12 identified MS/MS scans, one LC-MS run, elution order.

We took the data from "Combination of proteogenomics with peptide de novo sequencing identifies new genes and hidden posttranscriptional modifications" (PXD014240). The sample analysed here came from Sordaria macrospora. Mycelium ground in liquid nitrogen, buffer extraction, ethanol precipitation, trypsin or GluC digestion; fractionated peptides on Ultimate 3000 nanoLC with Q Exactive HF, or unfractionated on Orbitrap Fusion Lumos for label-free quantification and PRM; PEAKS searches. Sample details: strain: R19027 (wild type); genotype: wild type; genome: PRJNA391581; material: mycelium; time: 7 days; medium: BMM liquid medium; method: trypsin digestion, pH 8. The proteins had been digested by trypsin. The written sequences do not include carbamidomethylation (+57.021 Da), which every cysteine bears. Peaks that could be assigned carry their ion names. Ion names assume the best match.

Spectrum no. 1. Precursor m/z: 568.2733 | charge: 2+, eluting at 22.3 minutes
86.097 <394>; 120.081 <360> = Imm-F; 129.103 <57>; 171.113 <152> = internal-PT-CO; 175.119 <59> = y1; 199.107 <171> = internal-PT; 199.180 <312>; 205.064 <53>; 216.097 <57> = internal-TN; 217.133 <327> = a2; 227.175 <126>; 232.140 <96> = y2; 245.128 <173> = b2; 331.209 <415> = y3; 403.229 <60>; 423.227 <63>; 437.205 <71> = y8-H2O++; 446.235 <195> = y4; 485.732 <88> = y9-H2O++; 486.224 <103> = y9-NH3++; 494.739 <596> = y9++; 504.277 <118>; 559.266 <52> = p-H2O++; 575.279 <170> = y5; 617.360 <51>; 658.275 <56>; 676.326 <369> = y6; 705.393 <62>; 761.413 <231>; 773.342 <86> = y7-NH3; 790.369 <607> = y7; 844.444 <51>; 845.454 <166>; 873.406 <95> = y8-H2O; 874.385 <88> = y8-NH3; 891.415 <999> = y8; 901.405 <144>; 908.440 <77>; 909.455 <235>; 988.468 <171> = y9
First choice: FPTNTEDVGR, 99%
Order not fixed by the main ion series: none

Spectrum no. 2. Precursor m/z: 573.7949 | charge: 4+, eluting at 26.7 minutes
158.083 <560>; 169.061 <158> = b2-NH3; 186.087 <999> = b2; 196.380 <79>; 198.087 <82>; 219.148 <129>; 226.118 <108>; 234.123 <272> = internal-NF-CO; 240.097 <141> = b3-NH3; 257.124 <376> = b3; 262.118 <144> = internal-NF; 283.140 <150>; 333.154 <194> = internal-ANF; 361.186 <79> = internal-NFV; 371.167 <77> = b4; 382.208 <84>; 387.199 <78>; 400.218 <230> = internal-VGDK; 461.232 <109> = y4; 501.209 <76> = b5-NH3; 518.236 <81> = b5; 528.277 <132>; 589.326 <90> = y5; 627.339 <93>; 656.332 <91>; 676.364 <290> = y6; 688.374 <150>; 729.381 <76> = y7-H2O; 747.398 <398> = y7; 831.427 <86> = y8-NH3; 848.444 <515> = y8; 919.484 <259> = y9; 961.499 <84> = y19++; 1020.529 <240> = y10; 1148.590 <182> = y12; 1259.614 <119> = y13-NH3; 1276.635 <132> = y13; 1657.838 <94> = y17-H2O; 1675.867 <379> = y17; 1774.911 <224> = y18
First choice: NAANFVGDKVQGATATASKEANK, 99%
Order not fixed by the main ion series: N1-A2, G7-V10, G12-A13, E20-K23

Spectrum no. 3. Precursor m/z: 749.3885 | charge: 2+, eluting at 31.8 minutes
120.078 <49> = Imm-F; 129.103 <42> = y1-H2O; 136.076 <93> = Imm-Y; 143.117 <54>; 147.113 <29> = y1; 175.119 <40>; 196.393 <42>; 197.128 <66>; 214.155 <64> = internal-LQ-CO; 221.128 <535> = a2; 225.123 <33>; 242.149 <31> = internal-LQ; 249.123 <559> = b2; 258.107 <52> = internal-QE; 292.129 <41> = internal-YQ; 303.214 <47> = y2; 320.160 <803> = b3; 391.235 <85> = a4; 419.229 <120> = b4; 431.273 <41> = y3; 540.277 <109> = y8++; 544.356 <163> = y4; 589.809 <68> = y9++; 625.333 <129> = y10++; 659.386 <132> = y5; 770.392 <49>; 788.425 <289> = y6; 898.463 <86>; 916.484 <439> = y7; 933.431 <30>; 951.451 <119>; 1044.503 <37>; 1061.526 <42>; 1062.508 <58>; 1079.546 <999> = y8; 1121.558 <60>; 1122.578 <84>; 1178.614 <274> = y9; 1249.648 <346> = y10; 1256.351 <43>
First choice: TFAVYQEDLQRK, 99%
Order not fixed by the main ion series: T1-F2

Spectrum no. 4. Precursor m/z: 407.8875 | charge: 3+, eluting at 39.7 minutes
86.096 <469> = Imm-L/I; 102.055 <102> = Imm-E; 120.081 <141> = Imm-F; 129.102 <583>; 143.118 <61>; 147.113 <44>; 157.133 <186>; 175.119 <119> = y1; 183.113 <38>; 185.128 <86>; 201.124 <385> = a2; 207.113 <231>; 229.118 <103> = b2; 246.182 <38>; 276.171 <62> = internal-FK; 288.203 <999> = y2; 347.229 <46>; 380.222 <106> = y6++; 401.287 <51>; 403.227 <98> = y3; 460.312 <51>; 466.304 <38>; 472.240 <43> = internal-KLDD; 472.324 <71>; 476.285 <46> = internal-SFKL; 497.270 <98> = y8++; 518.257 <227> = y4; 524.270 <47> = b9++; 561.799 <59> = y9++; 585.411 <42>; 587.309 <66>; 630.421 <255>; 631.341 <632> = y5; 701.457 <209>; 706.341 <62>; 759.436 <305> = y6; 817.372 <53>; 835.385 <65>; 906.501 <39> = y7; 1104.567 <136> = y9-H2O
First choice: VESFKLDDLR, 99%
Order not fixed by the main ion series: none
Probably mixed in: LAGILTVK (2+), giving 147.113 = y1 | 185.128 = b2 | 246.182 = y2 | 347.229 = y3 | 460.312 = y4 | 630.421 = y6 | 701.457 = y7

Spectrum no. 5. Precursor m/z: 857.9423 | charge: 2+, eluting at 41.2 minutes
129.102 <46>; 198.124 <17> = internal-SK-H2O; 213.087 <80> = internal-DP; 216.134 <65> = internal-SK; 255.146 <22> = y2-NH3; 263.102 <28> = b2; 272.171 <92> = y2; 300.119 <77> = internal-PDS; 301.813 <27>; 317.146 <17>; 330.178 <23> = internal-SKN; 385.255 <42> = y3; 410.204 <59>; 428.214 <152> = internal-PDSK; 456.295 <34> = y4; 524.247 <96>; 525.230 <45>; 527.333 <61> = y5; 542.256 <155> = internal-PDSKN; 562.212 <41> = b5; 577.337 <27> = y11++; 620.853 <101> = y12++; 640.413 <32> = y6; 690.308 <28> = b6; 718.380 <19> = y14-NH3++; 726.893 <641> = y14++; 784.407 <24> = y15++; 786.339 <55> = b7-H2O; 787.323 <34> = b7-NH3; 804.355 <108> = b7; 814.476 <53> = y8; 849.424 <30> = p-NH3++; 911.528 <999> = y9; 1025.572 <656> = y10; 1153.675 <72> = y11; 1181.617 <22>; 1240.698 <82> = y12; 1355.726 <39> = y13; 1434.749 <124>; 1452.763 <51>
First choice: FDPDSKNPSSIAALPR, 99%
Order not fixed by the main ion series: P15-R16

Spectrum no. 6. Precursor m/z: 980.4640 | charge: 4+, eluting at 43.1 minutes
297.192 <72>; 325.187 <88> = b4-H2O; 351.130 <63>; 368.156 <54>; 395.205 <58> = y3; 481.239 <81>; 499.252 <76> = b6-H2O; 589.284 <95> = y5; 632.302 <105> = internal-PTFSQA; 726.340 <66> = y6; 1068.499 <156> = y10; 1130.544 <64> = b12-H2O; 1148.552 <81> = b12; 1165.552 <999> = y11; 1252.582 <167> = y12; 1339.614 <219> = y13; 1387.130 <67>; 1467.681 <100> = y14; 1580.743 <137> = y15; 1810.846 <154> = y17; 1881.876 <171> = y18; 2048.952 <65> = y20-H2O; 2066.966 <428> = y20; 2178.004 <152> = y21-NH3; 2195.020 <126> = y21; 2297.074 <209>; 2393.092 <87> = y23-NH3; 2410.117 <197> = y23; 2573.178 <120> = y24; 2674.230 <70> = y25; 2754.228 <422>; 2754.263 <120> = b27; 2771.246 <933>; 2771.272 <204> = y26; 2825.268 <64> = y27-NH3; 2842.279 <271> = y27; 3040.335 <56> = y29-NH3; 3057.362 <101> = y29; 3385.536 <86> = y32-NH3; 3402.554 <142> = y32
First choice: GATISSPTFSQAPTYNTQGQATELQSSPPTSGHGHGYR, 99%
Order not fixed by the main ion series: G1-S6, P7-F9, S10-Q11, N16-T17, G19-Q20, T22-E23, P29-G32, G34-H35, G36-R38

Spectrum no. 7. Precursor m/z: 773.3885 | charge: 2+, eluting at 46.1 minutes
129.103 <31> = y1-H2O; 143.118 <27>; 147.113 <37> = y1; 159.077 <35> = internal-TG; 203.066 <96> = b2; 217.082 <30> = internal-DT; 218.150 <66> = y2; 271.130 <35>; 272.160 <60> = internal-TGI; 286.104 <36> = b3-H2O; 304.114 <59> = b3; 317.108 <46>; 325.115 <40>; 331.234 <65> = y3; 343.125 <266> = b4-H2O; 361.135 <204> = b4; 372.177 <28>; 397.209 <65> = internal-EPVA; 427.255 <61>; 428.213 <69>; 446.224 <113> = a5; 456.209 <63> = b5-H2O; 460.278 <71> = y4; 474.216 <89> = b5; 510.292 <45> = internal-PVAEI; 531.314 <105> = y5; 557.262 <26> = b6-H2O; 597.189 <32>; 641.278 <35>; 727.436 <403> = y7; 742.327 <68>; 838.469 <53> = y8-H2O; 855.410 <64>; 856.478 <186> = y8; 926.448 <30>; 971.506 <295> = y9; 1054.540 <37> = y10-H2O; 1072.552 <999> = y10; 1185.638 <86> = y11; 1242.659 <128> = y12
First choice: SDTGITDEPVAEIAK, 99%
Order not fixed by the main ion series: S1-D2, P9-V10

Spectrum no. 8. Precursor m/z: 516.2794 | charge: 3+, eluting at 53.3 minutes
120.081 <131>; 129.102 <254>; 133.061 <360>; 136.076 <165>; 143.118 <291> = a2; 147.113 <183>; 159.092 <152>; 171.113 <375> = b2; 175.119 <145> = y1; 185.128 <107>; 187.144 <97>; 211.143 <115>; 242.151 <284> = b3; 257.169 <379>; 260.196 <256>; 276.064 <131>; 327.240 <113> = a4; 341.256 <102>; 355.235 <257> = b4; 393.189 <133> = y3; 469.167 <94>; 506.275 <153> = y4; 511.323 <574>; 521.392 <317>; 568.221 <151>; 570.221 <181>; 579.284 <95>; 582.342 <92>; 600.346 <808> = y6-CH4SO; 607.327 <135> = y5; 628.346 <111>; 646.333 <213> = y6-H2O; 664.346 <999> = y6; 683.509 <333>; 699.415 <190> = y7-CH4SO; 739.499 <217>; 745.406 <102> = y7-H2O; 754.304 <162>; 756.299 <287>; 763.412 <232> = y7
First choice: VAALVNDTVGTLM[+15.9949]AR, 99%
Order not fixed by the main ion series: V1-A2, V5-T8, M13-A14

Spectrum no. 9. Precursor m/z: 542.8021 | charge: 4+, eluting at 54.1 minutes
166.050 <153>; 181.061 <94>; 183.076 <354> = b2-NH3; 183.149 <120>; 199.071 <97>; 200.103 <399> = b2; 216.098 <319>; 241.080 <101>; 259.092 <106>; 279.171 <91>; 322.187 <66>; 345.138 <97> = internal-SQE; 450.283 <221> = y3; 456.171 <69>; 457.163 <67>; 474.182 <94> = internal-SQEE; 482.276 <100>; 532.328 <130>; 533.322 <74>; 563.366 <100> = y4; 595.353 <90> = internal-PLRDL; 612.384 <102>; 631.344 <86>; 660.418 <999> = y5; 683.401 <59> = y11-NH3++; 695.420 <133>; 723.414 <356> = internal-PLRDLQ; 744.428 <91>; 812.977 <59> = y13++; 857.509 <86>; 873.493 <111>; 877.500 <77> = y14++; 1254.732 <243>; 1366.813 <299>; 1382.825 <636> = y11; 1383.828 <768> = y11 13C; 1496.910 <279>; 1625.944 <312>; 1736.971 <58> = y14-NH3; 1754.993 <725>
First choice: AQSQEEIPLRDLQPIFRK, 90%
Order not fixed by the main ion series: A1-Q2, S3-Q4, E6-I7, P8-Q13, F16-K18

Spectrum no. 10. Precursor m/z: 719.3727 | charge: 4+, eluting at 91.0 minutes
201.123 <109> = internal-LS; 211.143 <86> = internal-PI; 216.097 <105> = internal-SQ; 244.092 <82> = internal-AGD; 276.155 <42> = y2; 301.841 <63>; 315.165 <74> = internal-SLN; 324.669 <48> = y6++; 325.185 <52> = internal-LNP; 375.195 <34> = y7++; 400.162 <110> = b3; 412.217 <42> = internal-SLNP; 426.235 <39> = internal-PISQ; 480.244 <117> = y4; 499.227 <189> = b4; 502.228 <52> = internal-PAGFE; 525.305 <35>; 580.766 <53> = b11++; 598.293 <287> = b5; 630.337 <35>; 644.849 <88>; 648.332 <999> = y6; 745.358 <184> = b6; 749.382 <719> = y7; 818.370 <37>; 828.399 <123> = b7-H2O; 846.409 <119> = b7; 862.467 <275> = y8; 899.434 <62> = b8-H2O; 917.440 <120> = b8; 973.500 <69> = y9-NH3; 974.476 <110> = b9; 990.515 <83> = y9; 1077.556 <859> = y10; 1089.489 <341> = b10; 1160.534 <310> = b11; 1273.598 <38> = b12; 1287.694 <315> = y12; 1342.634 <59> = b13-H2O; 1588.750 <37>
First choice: FDHVVFTAGDALSLNPISQITPAGFEK, 99%
Order not fixed by the main ion series: F1-H3, S13-N15, P16-I17, P22-A23, G24-F25, E26-K27

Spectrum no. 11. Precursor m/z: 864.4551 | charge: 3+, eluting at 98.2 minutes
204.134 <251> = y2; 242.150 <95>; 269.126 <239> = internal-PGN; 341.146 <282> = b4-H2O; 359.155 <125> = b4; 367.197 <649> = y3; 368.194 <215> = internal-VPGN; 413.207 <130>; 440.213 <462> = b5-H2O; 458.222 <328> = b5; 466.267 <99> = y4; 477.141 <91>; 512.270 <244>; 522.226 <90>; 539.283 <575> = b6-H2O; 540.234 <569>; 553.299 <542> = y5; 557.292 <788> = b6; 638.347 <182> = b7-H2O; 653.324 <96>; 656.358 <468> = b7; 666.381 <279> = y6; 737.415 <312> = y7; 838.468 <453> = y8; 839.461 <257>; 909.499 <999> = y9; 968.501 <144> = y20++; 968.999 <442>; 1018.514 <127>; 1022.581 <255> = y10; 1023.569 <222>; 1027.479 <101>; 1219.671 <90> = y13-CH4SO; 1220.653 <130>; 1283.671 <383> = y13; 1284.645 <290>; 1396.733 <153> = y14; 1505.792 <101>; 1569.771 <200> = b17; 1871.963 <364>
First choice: EGTAVVVPGNVGDIGGM[+15.9949]IATALSVYGK, 99%
Order not fixed by the main ion series: E1-A4, P8-D13, G15-M17, G26-K27

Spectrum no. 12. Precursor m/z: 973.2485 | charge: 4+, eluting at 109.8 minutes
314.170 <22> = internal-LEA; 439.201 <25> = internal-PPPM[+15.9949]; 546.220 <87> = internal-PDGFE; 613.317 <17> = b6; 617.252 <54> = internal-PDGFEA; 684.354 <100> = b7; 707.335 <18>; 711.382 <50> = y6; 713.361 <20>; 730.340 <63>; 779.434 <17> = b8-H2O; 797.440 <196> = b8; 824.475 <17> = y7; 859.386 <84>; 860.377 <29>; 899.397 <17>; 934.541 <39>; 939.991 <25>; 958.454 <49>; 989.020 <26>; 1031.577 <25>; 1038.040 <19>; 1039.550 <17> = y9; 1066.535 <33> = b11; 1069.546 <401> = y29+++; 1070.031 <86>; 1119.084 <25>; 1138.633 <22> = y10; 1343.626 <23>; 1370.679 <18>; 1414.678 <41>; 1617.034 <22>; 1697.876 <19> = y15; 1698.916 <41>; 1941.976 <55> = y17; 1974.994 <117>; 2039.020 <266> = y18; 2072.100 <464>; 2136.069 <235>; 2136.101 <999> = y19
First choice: LLEAGEALPDGFEALEVPPPM[+15.9949]PYEAVVSQIQSIAHR, 90%
Order not fixed by the main ion series: L1-E6, P9-G11, F12-V17, P20-M21, P22-V26, S28-Q29, Q31-R36